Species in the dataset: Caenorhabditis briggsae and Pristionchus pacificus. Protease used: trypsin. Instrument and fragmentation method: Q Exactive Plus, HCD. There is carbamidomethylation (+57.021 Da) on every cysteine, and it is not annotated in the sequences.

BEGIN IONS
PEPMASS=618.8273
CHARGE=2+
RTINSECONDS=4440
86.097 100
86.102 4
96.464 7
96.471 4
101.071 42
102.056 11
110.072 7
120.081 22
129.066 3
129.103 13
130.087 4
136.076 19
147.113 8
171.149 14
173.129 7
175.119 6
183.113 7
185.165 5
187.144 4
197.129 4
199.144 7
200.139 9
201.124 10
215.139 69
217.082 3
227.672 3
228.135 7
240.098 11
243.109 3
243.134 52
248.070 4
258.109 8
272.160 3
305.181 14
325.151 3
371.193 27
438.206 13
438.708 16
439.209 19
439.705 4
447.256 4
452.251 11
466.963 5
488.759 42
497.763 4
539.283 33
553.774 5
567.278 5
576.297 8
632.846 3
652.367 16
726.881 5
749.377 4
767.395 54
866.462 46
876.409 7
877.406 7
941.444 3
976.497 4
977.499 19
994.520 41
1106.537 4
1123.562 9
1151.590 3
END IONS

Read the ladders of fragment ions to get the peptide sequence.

For the precursor at m/z 618.8273 in charge state 2+, the neutral mass is 1235.640 Da.

y series, read from the C-terminus, beginning at water plus a proton (19.018):
y1 147.113: +128.095 = K
y3 305.181: +158.068 = a gap, perhaps A + S, or G + T
y4 452.251: +147.070 = F
y5 539.283: +87.032 = S
y6 652.367: +113.084 = L/I
y7 767.395: +115.028 = D
y8 866.462: +99.067 = V
y9 994.520: +128.058 = Q
y10 1123.562: +129.042 = E
Last y ion to MH+: 113.09 = L/I

The b series is read from the N-terminus and starts from a proton (1.007):
b2 243.134: +242.127 = a gap, perhaps E + L/I, or K + N
b3 371.193: +128.059 = Q

From these steps alone: LEQVDLSF[158.068]K. L stands for leucine or isoleucine, which have the same mass.

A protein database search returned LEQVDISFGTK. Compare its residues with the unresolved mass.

Gap 158.068 -> GT (158.069)
Total: 1235.640 Da calculated, 1235.640 Da from the precursor.

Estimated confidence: confident
Ion assignments: Imm-L/I at 86.10, Imm-Q at 101.07, Imm-E at 102.06, Imm-F at 120.08, y1-H2O at 129.10, y1-NH3 at 130.09, y1 at 147.11, int(IS-CO) at 173.13, int(IS-H2O) at 183.11, int(QV-CO) at 200.14, int(IS) at 201.12, a2 at 215.14, int(QV) at 228.14, int(EQ-H2O) at 240.10, b2 at 243.13, int(EQ) at 258.11, y3 at 305.18, b3 at 371.19, y4 at 452.25, y9-H2O²⁺ at 488.76, y9²⁺ at 497.76, y5 at 539.28, y10-NH3²⁺ at 553.77, b5-H2O at 567.28, y6 at 652.37, y7-H2O at 749.38, y7 at 767.40, y8 at 866.46, y9-NH3 at 977.50, y9 at 994.52, y10-NH3 at 1106.54, y10 at 1123.56